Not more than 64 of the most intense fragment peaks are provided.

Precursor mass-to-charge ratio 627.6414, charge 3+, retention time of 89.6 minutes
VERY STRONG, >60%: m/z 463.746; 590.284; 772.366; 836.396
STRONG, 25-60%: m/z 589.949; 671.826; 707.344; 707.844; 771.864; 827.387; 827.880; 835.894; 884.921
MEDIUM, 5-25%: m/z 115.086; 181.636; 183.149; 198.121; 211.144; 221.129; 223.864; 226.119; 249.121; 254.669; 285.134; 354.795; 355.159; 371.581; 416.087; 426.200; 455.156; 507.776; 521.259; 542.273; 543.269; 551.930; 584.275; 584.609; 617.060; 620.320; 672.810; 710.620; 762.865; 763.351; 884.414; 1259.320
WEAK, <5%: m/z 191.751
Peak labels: 183.15 [a2], 211.14 [b2], 355.16 [int(PQE)], 426.20 [int(PQEA)], 463.75 [y7^2], 521.26 [y8^2], 542.27 [y4], 589.95 [y15^3], 590.28 [y15^3 M+1], 671.83 [y11^2], 707.34 [y12^2], 707.84 [y12^2 M+1], 762.87 [y13-H2O^2], 763.35 [y13-NH3^2], 771.86 [y13^2], 772.37 [y13^2 M+1], 827.39 [y14-NH3^2], 835.89 [y14^2], 836.40 [y14^2 M+1], 884.41 [y15^2], 884.92 [y15^2 M+1]
Rank 1: LPQEASVDDLRDYFGR (confident)
Chemical formula: C82H125N23O28
Calculated monoisotopic mass: 1879.9064 Da
Error: -2.2 ppm
Share of listed intensity explained: 75%
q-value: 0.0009
Measured neutral mass: 1879.902 Da
Order not fixed by the main ion series: S6-D8, L10-D12, Y13-R16

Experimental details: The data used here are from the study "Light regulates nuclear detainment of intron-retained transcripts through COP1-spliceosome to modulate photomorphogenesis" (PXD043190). The sample under study is from Arabidopsis thaliana. Sample details: genotype: DCS3 overexpression (HA tag); treatment: immunoprecipitation bait DCS3 (HA tag). Digestion protease: trypsin. Spectra were recorded on Orbitrap Fusion using HCD fragmentation.